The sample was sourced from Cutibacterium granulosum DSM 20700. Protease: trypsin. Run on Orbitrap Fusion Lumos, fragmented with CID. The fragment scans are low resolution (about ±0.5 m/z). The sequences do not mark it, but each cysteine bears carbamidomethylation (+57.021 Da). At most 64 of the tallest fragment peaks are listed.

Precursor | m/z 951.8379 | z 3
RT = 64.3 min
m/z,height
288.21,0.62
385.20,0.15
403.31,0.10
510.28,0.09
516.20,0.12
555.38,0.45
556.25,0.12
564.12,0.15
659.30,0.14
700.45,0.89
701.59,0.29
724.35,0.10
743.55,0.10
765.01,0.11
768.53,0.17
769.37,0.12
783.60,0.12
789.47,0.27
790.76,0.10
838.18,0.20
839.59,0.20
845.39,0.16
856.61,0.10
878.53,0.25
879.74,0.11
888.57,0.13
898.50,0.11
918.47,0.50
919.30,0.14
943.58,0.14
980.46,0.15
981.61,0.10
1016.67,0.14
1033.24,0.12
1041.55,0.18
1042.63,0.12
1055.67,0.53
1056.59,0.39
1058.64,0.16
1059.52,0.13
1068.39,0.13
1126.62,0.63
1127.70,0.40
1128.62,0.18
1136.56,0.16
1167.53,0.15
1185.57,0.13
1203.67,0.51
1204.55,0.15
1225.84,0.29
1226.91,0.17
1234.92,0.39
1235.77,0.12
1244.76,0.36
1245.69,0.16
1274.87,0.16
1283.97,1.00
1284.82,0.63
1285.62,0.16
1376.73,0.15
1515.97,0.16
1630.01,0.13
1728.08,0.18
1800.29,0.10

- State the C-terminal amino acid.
  It is arginine (R).

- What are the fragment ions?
  288.21 -> y2+; 403.31 -> y3+; 789.47 -> y6+; 918.47 -> y7+; 1055.67 -> y8+; 1126.62 -> y9+; 564.12 -> y9++; 856.61 -> y15++; 1234.92 -> y22++; 385.20 -> b3+; 555.38 -> b5+; 878.53 -> b8+; 1041.55 -> b9+; 1728.08 -> b16+; 1033.24 -> b19++; 1283.97 -> b23++; 1274.87 -> b23-H2O++; 556.25 -> b5+ iso1; 919.30 -> y7+ iso1; 1042.63 -> b9+ iso1; 1056.59 -> y8+ iso1; 1127.70 -> y9+ iso1

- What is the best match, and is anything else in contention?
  {"LRDAVPILYTGSNDLVAHECILDLR": "almost certain, 99%"}

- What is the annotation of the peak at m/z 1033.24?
  That peak, m/z 1033.24, is b19++: the first 19 residues (LRDAVPILYTGSNDLVAHE), charge 2+.

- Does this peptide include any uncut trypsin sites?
  Missed after R2; count 1.

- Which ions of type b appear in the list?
  b3, b5, b8, b9, b16, b19 and b23.